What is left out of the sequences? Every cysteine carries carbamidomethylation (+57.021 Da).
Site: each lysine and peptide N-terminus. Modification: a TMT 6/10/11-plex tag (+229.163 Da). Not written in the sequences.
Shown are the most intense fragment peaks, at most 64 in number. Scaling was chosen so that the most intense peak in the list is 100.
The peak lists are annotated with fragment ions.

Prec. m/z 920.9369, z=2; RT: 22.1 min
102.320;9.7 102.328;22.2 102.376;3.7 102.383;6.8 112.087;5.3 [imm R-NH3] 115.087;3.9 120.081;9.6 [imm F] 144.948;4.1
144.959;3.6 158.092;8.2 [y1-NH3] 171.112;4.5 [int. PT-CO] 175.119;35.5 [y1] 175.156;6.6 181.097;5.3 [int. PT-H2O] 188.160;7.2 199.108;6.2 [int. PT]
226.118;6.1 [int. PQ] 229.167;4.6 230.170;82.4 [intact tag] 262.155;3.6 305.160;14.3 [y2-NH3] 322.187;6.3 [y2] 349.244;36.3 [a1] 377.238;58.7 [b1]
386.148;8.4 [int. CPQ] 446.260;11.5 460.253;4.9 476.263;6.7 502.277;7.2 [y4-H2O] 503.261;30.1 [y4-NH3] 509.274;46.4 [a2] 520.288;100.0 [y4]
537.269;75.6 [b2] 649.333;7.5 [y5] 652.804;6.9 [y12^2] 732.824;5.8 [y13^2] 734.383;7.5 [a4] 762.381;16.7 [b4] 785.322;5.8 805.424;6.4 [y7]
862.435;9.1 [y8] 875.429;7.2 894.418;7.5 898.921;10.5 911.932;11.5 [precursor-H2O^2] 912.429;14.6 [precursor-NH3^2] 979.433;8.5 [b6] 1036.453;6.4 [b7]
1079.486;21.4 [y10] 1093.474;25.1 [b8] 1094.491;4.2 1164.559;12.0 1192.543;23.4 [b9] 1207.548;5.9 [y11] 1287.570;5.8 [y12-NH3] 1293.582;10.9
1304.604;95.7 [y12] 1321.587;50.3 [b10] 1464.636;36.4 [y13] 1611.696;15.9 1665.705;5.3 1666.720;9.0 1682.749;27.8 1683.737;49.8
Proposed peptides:
* FCPQCGGGVEPTFR | near certain
Mods: only the fixed ones
Elemental formula: C77[13C]4H122N21[15N]O23S2
Explained intensity: 77%
Bond coverage: 11 of 13
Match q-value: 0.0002
Protein match: VRK serine/threonine kinase 3 (VRK3, A0A8V0Z9B7)
Location: 45-58
Protein's organism: Gallus gallus
Measured neutral mass: 1839.859 Da
Residues the ladder does not order: C5-G6, P11-T12

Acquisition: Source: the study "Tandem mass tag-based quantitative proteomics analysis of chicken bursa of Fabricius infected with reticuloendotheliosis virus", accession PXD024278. Origin (species): Gallus gallus. Proteins were digested with trypsin. For these measurements the instrument was Q Exactive Plus and fragmentation was done by HCD.